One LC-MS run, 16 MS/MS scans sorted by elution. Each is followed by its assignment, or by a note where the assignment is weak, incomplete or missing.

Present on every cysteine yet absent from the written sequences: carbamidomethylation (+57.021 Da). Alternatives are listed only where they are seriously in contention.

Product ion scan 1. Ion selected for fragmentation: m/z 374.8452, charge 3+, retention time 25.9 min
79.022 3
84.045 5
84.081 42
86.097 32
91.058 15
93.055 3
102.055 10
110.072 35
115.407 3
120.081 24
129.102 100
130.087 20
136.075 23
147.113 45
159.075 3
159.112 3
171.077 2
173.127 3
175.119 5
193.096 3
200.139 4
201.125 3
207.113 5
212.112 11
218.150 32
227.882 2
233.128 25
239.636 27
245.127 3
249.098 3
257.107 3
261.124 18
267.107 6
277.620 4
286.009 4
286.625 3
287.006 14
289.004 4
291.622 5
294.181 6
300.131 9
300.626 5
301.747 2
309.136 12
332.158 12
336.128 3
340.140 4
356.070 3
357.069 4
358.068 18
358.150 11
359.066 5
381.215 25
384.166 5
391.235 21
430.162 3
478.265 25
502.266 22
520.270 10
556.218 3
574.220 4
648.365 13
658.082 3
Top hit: GYHESAPYAK
Match confidence: 0.95
Interpreted peaks:
84.045	immonium E-H2O
84.081	immonium K-NH3
102.055	immonium E
110.072	immonium H
129.102	y1-H2O
130.087	y1-NH3
136.075	immonium Y
147.113	y1
193.096	a2
200.139	y2-H2O
201.125	y2-NH3
218.150	y2
239.636	y4++
332.158	internal APY
340.140	b3-H2O
358.150	b3
381.215	y3
478.265	y4
556.218	b5-H2O
574.220	b5

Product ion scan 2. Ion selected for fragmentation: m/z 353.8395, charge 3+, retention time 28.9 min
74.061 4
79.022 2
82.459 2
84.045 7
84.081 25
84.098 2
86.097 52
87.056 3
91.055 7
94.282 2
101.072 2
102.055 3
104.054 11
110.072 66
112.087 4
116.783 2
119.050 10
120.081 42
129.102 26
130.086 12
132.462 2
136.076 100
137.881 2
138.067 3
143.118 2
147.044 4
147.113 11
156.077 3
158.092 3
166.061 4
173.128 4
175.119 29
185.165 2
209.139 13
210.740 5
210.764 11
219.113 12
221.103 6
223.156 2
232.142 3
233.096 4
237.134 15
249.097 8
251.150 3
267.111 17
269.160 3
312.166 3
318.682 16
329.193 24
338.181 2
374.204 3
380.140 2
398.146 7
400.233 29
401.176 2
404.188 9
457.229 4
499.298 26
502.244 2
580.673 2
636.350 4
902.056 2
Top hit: YMEHVAPGR
Match confidence: 0.95
Interpreted peaks:
84.045	immonium E-H2O
102.055	immonium E
104.054	immonium M
110.072	immonium H
112.087	immonium R-NH3
136.076	immonium Y
158.092	y1-NH3
175.119	y1
209.139	internal HV-CO
232.142	y2
237.134	internal HV
312.166	y3-NH3
318.682	y6++
329.193	y3
380.140	internal MEH-H2O
398.146	internal MEH
400.233	y4
499.298	y5
636.350	y6

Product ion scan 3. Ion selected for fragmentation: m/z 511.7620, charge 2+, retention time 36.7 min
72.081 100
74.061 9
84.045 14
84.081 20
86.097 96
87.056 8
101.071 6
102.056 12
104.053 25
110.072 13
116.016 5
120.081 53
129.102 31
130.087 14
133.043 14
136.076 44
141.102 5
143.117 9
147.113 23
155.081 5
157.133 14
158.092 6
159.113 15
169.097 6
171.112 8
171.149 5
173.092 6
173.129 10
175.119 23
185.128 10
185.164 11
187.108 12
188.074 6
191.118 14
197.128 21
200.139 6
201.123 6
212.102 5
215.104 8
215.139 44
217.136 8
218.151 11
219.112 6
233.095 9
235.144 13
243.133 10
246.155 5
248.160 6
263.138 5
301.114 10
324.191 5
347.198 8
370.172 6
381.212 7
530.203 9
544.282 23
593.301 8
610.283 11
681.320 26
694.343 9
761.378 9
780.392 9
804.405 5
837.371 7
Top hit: ELVANDYAK
Match confidence: 0.90
Interpreted peaks:
72.081	immonium V
84.045	immonium E-H2O
84.081	immonium K-NH3
86.097	immonium L/I
87.056	immonium N
102.056	a1
129.102	y1-H2O
130.087	y1-NH3
136.076	immonium Y
143.117	internal VA-CO
147.113	y1
171.112	internal VA
200.139	y2-H2O
201.123	y2-NH3
215.139	a2
218.151	y2
243.133	b2
301.114	internal AND
324.191	b3-H2O
381.212	y3
610.283	y5
681.320	y6
780.392	y7

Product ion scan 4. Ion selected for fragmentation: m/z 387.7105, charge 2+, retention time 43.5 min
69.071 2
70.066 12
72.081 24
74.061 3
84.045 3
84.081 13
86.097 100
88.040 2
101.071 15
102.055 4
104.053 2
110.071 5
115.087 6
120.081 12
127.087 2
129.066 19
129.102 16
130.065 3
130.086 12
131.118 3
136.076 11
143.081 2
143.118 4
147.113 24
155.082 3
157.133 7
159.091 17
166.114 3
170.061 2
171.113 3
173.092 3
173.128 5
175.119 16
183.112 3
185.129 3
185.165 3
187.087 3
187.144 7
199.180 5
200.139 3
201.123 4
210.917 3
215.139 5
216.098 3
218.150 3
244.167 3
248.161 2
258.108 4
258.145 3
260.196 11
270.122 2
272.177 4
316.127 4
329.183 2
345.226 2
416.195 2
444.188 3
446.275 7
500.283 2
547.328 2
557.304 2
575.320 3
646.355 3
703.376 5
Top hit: AGAEWLK
Match confidence: 0.95
Interpreted peaks:
84.045	immonium E-H2O
84.081	immonium K-NH3
86.097	immonium L/I
101.071	a2
102.055	immonium E
129.066	b2
129.102	y1-H2O
130.086	y1-NH3
147.113	y1
159.091	immonium W
258.108	internal GAE
260.196	y2
316.127	internal EW
444.188	internal GAEW
446.275	y3
557.304	y4-H2O
575.320	y4
646.355	y5
703.376	y6

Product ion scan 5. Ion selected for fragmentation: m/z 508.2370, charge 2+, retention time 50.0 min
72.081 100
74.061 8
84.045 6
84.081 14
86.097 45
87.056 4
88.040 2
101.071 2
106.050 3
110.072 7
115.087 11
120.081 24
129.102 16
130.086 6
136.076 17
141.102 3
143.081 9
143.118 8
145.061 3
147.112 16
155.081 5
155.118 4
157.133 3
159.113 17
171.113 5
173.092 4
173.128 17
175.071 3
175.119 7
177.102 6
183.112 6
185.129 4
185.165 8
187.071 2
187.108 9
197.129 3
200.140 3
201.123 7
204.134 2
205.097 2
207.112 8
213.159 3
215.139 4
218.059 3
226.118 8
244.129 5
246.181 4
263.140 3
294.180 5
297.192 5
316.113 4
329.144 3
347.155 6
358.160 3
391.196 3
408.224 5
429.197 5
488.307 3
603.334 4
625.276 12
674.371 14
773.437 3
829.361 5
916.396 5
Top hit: unassigned

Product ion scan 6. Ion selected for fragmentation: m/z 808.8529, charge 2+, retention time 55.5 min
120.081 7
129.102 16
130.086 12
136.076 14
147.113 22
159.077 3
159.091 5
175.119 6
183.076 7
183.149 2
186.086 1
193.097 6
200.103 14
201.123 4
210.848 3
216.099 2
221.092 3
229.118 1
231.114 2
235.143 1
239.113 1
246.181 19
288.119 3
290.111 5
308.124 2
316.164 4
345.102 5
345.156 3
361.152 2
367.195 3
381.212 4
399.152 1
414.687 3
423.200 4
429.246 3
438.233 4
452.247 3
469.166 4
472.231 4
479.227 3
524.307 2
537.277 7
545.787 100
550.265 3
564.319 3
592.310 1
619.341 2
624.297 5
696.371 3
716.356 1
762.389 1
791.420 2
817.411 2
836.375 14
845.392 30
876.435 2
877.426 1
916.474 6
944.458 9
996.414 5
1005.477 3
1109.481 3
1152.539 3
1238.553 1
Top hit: GYSAELCPDGEAGYK
Match confidence: 0.90
Interpreted peaks:
129.102	y1-H2O
130.086	y1-NH3
136.076	immonium Y
147.113	y1
193.097	a2
221.092	b2
288.119	internal SAE
290.111	b3-H2O
308.124	b3
361.152	b4-H2O
367.195	y3
399.152	internal PDGE
438.233	y4
624.297	y6
836.375	y8
996.414	y9
1109.481	y10

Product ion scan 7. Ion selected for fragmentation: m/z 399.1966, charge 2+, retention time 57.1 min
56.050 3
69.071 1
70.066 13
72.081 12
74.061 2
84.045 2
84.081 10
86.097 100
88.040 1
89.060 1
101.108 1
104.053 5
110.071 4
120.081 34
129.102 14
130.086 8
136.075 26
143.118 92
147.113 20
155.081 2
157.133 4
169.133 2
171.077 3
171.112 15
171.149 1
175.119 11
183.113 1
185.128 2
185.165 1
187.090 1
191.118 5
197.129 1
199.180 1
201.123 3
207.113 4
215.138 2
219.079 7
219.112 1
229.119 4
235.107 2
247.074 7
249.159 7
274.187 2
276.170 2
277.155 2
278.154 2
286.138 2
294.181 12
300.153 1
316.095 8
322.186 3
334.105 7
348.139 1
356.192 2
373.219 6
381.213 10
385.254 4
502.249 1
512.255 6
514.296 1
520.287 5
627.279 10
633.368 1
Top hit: GLDMSFK
Match confidence: 0.75
Interpreted peaks:
84.081	immonium K-NH3
86.097	immonium L/I
88.040	immonium D
101.108	immonium K
104.053	immonium M
120.081	immonium F
129.102	y1-H2O
130.086	y1-NH3
143.118	a2
147.113	y1
171.112	b2
201.123	internal LD-CO
207.113	internal SF-CO
219.079	internal MS
229.119	internal LD
235.107	internal SF
247.074	internal DM
276.170	y2-H2O
277.155	y2-NH3
286.138	b3
294.181	y2
316.095	internal DMS-H2O
334.105	internal DMS
381.213	y3
512.255	y4
627.279	y5

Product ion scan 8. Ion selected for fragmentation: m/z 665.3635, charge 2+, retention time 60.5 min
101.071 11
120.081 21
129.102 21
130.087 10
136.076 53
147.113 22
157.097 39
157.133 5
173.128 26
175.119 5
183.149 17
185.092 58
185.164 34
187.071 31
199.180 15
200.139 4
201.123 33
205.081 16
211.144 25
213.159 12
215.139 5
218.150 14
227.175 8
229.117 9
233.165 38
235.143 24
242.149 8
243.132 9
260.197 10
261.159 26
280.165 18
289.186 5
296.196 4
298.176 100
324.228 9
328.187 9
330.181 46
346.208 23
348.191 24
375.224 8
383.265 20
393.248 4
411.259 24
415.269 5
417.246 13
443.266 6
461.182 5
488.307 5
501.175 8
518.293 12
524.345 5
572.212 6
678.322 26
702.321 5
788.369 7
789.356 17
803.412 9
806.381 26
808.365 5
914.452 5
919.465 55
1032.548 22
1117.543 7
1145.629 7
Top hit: none found

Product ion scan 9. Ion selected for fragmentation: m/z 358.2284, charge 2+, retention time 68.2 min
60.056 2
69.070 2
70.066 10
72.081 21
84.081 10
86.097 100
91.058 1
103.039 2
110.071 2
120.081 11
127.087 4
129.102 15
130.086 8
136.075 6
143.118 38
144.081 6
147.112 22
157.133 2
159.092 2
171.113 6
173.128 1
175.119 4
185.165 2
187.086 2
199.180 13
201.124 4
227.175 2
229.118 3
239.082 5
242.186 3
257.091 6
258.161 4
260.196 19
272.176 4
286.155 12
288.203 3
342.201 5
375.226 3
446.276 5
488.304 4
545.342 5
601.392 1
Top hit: none found

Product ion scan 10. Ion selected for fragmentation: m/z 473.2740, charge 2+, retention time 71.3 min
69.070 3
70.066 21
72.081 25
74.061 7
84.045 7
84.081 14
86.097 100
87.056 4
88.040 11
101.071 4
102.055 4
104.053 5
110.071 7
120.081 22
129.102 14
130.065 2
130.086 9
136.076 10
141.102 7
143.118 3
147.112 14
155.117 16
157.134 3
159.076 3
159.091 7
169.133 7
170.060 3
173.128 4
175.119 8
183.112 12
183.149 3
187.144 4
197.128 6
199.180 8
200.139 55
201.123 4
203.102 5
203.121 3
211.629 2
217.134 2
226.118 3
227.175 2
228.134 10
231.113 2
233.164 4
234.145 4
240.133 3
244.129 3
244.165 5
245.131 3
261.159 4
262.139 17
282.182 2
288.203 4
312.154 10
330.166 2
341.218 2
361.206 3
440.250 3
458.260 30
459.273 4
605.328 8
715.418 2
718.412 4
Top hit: SLEFKPPK
Match confidence: 0.35
Interpreted peaks:
70.066	immonium P
84.045	immonium E-H2O
84.081	immonium K-NH3
86.097	immonium L/I
102.055	immonium E
120.081	immonium F
129.102	y1-H2O
130.086	y1-NH3
147.112	y1
173.128	a2
183.112	b2-H2O
201.123	b2
244.165	y2
312.154	b3-H2O
330.166	b3
341.218	y3
605.328	b5

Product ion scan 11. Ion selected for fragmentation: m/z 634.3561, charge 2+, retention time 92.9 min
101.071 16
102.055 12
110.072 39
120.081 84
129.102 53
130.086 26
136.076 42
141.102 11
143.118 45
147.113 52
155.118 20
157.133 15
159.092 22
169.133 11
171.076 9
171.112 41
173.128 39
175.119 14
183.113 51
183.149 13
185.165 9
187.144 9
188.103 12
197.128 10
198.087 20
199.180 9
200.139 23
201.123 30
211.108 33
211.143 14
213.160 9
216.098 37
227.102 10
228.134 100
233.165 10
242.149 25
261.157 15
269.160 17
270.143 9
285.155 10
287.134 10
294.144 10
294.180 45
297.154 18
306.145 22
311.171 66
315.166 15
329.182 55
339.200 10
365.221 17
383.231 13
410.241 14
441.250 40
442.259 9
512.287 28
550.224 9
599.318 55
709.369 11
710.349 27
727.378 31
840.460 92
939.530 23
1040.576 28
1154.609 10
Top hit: unknown
Part of the spectrum fits: TNTILQSAFFK (2+), giving y1 147.113, b2 216.098, y2 294.180, y3 441.250, y4 512.287, y5 599.318, y6 727.378, y7 840.460

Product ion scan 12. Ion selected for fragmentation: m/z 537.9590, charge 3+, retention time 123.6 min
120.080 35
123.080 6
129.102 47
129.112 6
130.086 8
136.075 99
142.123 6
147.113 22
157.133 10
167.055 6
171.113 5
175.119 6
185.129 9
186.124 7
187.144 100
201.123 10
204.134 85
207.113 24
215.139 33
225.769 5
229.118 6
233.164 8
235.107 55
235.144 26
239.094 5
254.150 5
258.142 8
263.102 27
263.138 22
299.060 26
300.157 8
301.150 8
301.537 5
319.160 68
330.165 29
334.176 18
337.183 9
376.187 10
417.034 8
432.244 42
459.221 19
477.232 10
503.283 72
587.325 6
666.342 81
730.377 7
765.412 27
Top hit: not identified

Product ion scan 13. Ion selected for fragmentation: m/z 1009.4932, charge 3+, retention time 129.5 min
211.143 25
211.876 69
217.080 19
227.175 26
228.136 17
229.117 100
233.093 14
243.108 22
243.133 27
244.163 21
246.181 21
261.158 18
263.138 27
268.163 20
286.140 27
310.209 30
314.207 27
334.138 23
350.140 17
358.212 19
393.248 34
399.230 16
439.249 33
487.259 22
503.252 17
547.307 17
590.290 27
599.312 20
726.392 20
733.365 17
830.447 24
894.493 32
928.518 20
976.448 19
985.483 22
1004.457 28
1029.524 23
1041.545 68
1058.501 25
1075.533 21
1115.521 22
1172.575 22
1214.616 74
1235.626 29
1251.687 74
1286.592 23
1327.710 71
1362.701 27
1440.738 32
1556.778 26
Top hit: no peptide assigned

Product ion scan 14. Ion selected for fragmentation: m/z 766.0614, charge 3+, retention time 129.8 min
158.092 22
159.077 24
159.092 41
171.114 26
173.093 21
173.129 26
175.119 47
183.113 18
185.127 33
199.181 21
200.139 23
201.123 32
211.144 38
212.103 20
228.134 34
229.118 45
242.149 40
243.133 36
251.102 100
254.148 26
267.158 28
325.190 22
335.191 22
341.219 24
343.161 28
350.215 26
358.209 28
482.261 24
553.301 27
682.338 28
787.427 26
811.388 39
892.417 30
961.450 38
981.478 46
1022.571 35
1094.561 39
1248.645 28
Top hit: DYNLNDILLQLGIEEAFTSK
Match confidence: 0.90
Interpreted peaks:
159.092	y3-H2O++
251.102	a2
335.191	y3
343.161	internal LND
482.261	y4
553.301	y5
682.338	y6
811.388	y7
961.450	b8
981.478	y9
1094.561	y10

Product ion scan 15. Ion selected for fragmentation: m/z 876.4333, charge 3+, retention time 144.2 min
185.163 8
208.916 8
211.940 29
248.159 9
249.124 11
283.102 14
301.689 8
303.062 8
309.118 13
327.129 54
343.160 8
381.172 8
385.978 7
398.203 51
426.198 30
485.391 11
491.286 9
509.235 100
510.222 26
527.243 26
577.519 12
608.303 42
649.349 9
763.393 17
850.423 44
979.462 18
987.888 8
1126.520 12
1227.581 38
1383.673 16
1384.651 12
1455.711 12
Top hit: no peptide assigned

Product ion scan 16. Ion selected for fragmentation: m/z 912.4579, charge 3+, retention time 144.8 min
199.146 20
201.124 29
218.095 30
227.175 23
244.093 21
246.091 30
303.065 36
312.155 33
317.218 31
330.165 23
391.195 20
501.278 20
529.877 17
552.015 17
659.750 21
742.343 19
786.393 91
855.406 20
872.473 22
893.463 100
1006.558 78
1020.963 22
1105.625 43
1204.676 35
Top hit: no peptide assigned

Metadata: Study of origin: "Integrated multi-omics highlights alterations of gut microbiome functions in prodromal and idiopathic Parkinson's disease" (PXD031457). Recorded for this sample: organism: human gut metagenome; material: feces. Enzyme used for proteolysis: trypsin. Recorded on Q Exactive HF.